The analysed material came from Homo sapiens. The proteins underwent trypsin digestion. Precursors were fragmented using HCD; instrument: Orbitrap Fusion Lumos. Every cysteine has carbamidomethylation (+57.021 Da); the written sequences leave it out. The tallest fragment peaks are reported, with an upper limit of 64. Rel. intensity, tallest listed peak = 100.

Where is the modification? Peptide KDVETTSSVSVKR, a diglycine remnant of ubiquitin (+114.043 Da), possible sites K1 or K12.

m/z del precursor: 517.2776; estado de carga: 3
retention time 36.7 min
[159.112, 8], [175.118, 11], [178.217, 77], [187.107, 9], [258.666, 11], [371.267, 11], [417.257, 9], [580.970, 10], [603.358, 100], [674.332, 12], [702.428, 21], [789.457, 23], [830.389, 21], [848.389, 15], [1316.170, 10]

A modification at K12 accounts for y4 at 603.358, y5 at 702.428 and y6 at 789.457, whereas one at K1 does not. Result: site K12, KDVETTSSVSVK[GG]R.

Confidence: 0.99
Assigned peaks:
603.358  y4
789.457  y6
702.428  y5
830.389  b8-H2O
848.389  b8
674.332  b6
175.118  y1
258.666  y3^2
417.257  y2
187.107  internal SV
159.112  internal SV-CO